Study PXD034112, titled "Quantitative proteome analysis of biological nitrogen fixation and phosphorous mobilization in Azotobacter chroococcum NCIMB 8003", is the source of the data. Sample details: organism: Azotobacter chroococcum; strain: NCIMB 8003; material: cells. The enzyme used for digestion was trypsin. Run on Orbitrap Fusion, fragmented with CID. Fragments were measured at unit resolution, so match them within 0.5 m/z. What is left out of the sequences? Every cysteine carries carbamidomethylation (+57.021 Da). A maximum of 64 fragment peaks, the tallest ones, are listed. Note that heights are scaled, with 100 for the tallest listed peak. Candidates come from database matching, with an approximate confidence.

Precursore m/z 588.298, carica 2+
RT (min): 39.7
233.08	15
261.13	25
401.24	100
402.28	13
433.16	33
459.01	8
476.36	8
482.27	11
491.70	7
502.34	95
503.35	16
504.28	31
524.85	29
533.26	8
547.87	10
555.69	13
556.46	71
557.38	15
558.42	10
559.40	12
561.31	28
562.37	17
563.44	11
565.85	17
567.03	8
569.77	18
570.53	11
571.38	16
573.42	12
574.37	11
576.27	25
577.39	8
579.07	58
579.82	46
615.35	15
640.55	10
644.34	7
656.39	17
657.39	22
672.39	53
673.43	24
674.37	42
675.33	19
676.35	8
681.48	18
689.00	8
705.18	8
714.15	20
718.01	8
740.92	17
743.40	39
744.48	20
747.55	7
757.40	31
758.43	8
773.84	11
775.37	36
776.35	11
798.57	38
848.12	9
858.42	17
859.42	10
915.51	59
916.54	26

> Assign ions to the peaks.
a2 = 233.08, b2 = 261.13, y3 = 401.24, y3+i = 402.28, b4 = 433.16, y4 = 502.34, y4+i = 503.35, b5 = 504.28, a6 = 533.26, b6 = 561.31, prec-H2O^2 = 579.07, y5 = 615.35, b7-H2O = 656.39, y6 = 672.39, y6+i = 673.43, b7 = 674.37, b7+i = 675.33, y7 = 743.40, y7+i = 744.48, b8-H2O = 757.40, b8-H2O+i = 758.43, b8 = 775.37, b8+i = 776.35, y8 = 858.42, y8+i = 859.42, y9 = 915.51, y9+i = 916.54

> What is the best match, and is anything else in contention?
1) M(+15.99)LGDAGLTPER, probability 99%

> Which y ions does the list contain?
y3, y4, y5, y6, y7, y8 and y9.

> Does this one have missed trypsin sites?
No, none.